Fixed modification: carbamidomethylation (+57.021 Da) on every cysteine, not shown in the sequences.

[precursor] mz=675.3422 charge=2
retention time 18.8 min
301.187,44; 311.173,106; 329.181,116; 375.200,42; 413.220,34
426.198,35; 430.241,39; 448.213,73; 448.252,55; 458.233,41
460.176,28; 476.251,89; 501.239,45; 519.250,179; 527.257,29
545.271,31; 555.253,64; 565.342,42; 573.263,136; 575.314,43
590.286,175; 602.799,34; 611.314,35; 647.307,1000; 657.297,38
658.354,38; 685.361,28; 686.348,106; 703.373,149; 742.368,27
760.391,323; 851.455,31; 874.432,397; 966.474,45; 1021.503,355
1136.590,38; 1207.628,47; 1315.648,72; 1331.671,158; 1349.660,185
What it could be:
1. GASLFNLGAADASR (confidence 99%)
Mods: none
Theoretical neutral mass: 1348.6735 Da
Error: -2.7 ppm
Bond coverage: 8 of 13
Protein: Tetratricopeptide TPR_2 repeat protein (Amuc_0544, B2UP12)
Species: Akkermansia muciniphila
Measured neutral mass: 1348.670 Da
Order taken from the database: G1-A2, S3-L4, D11-R14
Ions assigned:
301.187,44 "a4"; 311.173,106 "b4-H2O"; 329.181,116 "b4"; 375.200,42 "internal-LFN"; 413.220,34 "unknown"
426.198,35 "unknown"; 430.241,39 "unknown"; 448.213,73 "y4"; 448.252,55 "a5"; 458.233,41 "b5-H2O"
460.176,28 "unknown"; 476.251,89 "b5"; 501.239,45 "y5-H2O"; 519.250,179 "y5"; 527.257,29 "unknown"
545.271,31 "unknown"; 555.253,64 "unknown"; 565.342,42 "unknown"; 573.263,136 "b6-NH3"; 575.314,43 "unknown"
590.286,175 "b6"; 602.799,34 "y12-NH3^2"; 611.314,35 "y12^2"; 647.307,1000 "y7"; 657.297,38 "unknown"
658.354,38 "unknown"; 685.361,28 "b7-H2O"; 686.348,106 "b7-NH3"; 703.373,149 "b7"; 742.368,27 "unknown"
760.391,323 "b8"; 851.455,31 "unknown"; 874.432,397 "y9"; 966.474,45 "unknown"; 1021.503,355 "y10"
1136.590,38 "unknown"; 1207.628,47 "unknown"; 1315.648,72 "unknown"; 1331.671,158 "unknown"; 1349.660,185 "unknown"

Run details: The sample material stems from Akkermansia muciniphila ATCC BAA-835. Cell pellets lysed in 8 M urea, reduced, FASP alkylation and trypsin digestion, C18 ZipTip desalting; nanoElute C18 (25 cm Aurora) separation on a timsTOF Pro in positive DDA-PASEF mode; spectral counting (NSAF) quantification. The sample: strain: ATCC BAA-835; treatment: monoculture; medium: BHI base medium; material: cell pellet; time: 24 h. Proteolytic enzyme: trypsin. MS instrument: timsTOF Pro.